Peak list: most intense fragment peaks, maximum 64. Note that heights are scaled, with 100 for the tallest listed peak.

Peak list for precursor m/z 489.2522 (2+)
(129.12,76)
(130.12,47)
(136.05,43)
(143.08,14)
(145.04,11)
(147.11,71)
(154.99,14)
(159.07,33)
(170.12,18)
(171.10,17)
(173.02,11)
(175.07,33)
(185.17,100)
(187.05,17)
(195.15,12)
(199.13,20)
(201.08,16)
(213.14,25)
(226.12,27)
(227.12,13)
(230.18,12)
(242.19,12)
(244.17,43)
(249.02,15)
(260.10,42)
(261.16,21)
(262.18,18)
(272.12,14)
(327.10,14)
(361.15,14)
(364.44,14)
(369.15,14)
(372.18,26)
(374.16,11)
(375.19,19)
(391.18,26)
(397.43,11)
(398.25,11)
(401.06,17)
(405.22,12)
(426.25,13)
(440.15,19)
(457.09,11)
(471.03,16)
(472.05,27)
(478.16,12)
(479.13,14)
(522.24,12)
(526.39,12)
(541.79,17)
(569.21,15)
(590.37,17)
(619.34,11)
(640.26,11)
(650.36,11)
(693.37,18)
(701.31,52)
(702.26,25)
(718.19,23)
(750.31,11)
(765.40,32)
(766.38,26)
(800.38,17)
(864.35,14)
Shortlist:
* LVDQM(+15.99)IDK: 0.99
Modified residues: oxidation on M5 | Intensity explained: 26% | Bond coverage: 6 of 7 | Protein: Protein diaphanous homolog 1 (Diaph1, O08808) | Species: Mus musculus | Observed mass: 976.490 Da
Labelled peaks:
129.12 y1-H2O
147.11 y1
185.17 a2
195.15 b2-H2O
213.14 b2
375.19 y3
522.24 y4
650.36 y5
765.40 y6
864.35 y7

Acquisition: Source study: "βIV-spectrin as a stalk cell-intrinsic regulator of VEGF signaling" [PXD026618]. Source organism: Mus musculus. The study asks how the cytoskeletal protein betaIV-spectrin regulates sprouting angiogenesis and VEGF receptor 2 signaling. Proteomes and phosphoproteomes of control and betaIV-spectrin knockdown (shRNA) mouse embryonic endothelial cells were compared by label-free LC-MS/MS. Experimental condition: material: endothelial cells. The instrument was Orbitrap Fusion Lumos. Fragment masses are of low resolution, good to about 0.5 m/z.